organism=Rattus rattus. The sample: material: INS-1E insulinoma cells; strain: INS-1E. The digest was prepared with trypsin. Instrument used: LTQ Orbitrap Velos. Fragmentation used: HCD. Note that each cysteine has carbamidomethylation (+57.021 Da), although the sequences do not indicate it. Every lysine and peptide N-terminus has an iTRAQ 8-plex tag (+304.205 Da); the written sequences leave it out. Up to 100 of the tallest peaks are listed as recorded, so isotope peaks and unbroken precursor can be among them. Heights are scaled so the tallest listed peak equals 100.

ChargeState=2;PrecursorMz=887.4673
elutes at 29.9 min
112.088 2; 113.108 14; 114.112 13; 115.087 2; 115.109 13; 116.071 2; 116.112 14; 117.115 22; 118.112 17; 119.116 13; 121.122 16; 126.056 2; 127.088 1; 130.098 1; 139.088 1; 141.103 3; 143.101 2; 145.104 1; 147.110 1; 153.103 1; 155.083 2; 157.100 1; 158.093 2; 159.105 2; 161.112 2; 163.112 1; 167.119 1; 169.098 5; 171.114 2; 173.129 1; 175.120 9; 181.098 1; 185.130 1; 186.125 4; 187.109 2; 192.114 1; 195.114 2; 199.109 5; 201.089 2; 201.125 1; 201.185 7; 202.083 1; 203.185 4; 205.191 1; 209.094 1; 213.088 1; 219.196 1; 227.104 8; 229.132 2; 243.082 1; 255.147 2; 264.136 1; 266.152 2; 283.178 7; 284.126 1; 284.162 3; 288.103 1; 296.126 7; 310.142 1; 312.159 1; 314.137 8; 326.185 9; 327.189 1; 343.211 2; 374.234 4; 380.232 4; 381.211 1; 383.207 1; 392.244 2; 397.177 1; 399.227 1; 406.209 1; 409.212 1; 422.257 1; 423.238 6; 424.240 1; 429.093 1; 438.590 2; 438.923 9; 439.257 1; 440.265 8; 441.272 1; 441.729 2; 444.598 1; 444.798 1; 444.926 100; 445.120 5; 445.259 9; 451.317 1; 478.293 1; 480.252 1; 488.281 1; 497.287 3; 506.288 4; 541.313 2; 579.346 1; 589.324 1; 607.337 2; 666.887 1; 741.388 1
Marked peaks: y1 (175.120), y3 (343.211), y4 (440.265), y5 (541.313), y7 (741.388), b1 (392.244), b2 (506.288), b3 (607.337), y1-NH3 (158.093), y2-NH3 (229.132), y3-NH3 (326.185), y4-H2O (422.257), y4-NH3 (423.238), b2-H2O (488.281), b3-H2O (589.324), a2 (478.293), a3 (579.346), imm. R-NH3 (112.088), reporter (113.108), reporter (114.112), reporter (115.109), reporter (116.112), reporter (117.115), reporter (118.112), reporter (119.116), reporter (121.122), y3-NH3 iso1 (327.189), y4-NH3 iso1 (424.240), y4 iso1 (441.272)
Leading candidate: SNTPESIAETPPAR
How sure: 99%
Chemical formula: C68[13C]7H124N21[15N]O27; Monoisotopic mass: 1772.9211 Da; Error: -0.6 ppm; Cleavages seen: 8 of 13; Order taken from the database: P4-I7, A8-E9, P12-A13